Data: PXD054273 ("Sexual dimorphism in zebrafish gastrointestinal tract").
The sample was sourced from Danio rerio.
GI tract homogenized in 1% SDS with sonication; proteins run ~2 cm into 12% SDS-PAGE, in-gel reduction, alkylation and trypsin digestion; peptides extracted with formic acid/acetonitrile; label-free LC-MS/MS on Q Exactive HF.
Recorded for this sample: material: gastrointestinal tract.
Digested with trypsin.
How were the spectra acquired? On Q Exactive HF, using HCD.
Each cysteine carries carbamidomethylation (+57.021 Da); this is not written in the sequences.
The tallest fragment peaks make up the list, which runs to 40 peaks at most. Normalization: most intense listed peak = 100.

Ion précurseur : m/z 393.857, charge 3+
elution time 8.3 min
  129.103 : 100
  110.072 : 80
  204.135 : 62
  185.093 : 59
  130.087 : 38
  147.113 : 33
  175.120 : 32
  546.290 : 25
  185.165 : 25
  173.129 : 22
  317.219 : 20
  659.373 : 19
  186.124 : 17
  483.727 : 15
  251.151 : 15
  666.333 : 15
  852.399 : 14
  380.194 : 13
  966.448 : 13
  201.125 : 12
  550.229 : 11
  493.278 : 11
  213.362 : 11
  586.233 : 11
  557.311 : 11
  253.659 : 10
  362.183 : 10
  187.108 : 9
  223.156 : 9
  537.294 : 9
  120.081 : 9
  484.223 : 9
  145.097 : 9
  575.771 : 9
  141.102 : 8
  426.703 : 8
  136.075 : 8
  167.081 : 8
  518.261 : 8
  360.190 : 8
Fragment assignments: y1 +K 147.113, y4 +CQD 550.229, b2 +HL 251.151, b3 +E 380.194, b4 +I 493.278, y1-H2O 129.103, y1-NH3 130.087, b3-H2O 362.183, a2 223.156, imm(H) 110.072
Proposed peptide: HLEIHCQDK
Conf.: high
Mods: only the fixed ones
Molecular formula: C49H78N16O16S
Calculated mass: 1178.5502 Da
Protein match: Cellular retinol-binding protein type II (rbp2a, Q8UVG6)
Protein positions: 117-125
Organism: Danio rerio
Residues the ladder does not order: H1-L2, C6-D8